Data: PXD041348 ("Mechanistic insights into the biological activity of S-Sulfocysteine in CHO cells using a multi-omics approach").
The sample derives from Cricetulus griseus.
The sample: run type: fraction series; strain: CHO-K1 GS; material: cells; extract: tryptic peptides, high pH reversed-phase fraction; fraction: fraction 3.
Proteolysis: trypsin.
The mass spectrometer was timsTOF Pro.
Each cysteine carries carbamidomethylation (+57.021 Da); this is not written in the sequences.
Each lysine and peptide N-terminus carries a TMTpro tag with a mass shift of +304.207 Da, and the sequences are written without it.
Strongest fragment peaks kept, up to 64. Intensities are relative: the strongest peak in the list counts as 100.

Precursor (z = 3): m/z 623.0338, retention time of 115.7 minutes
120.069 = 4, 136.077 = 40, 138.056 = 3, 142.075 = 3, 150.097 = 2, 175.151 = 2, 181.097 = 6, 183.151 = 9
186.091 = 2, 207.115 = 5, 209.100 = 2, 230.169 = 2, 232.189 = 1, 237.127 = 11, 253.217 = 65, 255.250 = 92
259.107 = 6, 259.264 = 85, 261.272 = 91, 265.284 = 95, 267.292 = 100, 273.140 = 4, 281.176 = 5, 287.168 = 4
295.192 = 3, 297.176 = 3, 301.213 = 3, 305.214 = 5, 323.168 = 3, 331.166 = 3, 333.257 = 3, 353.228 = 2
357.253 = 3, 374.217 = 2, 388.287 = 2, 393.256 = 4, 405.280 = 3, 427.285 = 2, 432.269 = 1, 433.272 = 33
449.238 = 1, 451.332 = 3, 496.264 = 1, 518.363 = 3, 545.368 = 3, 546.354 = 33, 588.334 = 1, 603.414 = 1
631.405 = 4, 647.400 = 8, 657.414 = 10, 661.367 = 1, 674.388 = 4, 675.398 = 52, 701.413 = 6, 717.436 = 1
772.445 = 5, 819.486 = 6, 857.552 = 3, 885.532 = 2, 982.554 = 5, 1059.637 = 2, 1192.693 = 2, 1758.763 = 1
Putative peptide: QLEPIYTN(-17.03)LGK - medium
Precursor neutral mass: 1866.080 Da
Assignments: imm Y 136.08; tag ion 305.21; a1 405.28; b1 433.27; a2 518.36; b2 546.35; y8-NH3 2+ 588.33; y3-H2O 603.41; a3 647.40; y9 2+ 661.37; b3 675.40; y4-NH3 701.41; b4 772.45; y5 819.49; b5 885.53; y6 982.55; y8 1192.69